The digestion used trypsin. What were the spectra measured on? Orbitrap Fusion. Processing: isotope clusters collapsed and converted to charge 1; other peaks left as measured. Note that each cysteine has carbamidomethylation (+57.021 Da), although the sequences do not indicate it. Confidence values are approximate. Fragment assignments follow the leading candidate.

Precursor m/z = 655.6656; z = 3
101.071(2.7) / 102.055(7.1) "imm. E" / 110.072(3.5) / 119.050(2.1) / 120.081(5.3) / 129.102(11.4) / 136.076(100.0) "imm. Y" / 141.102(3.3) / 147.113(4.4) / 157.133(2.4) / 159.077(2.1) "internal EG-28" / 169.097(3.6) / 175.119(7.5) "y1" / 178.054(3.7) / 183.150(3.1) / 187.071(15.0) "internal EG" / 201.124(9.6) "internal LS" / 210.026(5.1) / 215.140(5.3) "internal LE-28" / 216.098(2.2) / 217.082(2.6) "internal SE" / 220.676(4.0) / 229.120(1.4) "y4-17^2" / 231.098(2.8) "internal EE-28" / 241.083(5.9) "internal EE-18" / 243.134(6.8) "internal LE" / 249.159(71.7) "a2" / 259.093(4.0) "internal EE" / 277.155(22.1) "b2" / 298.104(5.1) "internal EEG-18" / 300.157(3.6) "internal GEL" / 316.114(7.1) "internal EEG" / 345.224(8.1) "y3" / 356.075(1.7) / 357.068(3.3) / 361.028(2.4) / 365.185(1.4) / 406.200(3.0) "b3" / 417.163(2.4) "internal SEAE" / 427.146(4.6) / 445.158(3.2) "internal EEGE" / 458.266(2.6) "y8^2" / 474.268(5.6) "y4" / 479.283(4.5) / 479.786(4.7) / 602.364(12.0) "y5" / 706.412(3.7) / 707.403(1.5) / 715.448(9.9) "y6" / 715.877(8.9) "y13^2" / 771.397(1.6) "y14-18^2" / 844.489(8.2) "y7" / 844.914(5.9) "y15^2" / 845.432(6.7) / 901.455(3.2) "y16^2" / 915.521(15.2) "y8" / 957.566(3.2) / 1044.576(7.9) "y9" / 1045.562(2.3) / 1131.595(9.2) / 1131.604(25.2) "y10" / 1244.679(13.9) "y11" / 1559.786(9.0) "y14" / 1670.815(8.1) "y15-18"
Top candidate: YLEEGELSEAEIKEGLR, confident
Mods: none
Intensity explained: 80%
Cleavages seen: 14 of 16
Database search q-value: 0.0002